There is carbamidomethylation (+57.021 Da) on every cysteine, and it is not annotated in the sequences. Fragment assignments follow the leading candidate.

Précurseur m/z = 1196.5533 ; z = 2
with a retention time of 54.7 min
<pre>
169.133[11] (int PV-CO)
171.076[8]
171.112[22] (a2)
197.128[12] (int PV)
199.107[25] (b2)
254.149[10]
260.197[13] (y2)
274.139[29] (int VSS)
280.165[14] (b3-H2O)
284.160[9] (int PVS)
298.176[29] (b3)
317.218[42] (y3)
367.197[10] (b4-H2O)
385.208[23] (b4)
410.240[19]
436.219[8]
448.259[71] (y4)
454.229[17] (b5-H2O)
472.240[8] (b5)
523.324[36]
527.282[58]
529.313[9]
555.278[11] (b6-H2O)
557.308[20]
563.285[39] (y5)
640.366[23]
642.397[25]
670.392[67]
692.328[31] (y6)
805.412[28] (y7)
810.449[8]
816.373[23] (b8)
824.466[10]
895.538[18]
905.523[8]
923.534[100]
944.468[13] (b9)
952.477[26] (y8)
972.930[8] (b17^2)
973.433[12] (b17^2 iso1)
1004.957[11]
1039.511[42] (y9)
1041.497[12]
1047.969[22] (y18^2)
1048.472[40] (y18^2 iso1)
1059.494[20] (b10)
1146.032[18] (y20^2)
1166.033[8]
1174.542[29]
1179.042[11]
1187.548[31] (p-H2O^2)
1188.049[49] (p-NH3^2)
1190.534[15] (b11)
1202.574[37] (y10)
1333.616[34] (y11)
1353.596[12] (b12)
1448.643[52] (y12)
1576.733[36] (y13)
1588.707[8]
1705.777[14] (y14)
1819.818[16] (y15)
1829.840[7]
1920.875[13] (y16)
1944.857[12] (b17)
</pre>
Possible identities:
* TPVSSTNEKDMYSFLEDMGLK (near certain)
Molecular formula: C103H162N24O37S2 | Monoisotopic mass: 2391.0974 Da | Error: -2.2 ppm | Explained intensity: 66% | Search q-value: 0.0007 | Protein match: Alpha-2-macroglobulin (A2M, P01023) | Cleavage: one end was not made by the enzyme

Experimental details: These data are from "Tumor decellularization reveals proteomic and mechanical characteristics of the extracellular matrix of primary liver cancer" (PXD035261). The sample under study is from Homo sapiens. The proteins were cleaved with trypsin. How were the spectra acquired? On Orbitrap Fusion Lumos, using HCD.